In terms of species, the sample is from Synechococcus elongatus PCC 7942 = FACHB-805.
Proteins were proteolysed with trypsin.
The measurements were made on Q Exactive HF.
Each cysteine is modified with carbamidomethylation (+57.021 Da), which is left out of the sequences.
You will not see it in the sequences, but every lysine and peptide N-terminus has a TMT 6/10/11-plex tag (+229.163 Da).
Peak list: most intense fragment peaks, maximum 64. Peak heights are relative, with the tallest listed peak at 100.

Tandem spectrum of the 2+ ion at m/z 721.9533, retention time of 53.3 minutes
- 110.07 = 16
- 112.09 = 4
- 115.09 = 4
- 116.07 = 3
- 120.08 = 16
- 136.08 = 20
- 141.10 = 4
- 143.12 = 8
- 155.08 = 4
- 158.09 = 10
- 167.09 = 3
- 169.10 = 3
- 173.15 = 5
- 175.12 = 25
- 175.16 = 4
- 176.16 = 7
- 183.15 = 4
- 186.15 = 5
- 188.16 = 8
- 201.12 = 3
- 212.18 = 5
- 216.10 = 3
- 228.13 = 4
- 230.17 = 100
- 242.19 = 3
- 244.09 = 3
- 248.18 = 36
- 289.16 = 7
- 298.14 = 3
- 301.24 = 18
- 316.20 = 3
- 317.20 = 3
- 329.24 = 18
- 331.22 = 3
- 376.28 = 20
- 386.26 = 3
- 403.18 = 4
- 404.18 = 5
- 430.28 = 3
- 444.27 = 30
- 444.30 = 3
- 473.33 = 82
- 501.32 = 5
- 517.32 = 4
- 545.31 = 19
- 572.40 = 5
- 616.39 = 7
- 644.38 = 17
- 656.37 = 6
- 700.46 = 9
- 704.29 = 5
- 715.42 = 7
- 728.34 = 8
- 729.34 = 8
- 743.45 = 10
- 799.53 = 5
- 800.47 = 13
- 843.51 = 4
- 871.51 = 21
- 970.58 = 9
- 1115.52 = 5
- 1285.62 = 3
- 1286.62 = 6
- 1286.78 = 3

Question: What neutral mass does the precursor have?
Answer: It comes to 1441.892 Da, via (m/z − 1.00728) × 2.

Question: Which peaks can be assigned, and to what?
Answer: 201.12 (internal TV); 228.13 (internal VGA); 230.17 (tag ion); 301.24 (a(1)); 329.24 (b(1)); 376.28 (y(1)); 444.27 (b(2)); 473.33 (y(2)); 517.32 (a(3)); 545.31 (b(3)); 572.40 (y(3)); 616.39 (a(4)); 644.38 (b(4)); 700.46 (y(5)); 743.45 (b(5)); 799.53 (y(6)); 800.47 (b(6)); 843.51 (a(7)); 871.51 (b(7)); 970.58 (b(8))

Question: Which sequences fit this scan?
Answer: VDTVVGAVPK
Estimated confidence: confident
Alternatives: none

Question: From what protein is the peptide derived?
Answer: Thioredoxin 1 (trxA, P12243), residues 87 to 96.